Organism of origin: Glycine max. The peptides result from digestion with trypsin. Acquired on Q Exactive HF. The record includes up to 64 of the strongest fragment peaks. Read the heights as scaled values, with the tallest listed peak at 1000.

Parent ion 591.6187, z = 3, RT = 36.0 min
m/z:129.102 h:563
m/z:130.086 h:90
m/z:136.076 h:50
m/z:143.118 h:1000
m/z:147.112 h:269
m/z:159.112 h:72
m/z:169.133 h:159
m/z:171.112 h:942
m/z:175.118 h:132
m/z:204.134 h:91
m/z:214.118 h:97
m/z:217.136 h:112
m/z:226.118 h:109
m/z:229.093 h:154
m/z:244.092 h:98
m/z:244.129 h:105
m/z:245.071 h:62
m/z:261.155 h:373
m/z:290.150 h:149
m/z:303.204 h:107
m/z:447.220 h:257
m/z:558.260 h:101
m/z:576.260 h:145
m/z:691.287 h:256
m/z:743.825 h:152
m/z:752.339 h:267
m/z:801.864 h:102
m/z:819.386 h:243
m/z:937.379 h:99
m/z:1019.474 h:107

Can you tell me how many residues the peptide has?
It contains 16 residues.

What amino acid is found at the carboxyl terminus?
Lysine (K)

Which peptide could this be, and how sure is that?
VAVNNEQAQKDEGENK
Certainty: high
Also possible: -

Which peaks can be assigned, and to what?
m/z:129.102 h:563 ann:y1-H2O
m/z:130.086 h:90 ann:y1-NH3
m/z:136.076 h:50 ann:?
m/z:143.118 h:1000 ann:a2
m/z:147.112 h:269 ann:y1
m/z:159.112 h:72 ann:?
m/z:169.133 h:159 ann:?
m/z:171.112 h:942 ann:b2
m/z:175.118 h:132 ann:?
m/z:204.134 h:91 ann:?
m/z:214.118 h:97 ann:VN internal
m/z:217.136 h:112 ann:?
m/z:226.118 h:109 ann:?
m/z:229.093 h:154 ann:NN internal
m/z:244.092 h:98 ann:NE internal
m/z:244.129 h:105 ann:y2-NH3
m/z:245.071 h:62 ann:?
m/z:261.155 h:373 ann:y2
m/z:290.150 h:149 ann:?
m/z:303.204 h:107 ann:?
m/z:447.220 h:257 ann:y4
m/z:558.260 h:101 ann:?
m/z:576.260 h:145 ann:y5
m/z:691.287 h:256 ann:y6
m/z:743.825 h:152 ann:y13-NH3(2+)
m/z:752.339 h:267 ann:y13(2+)
m/z:801.864 h:102 ann:y14(2+)
m/z:819.386 h:243 ann:y7
m/z:937.379 h:99 ann:?
m/z:1019.474 h:107 ann:?

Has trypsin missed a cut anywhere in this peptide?
1, namely after K10.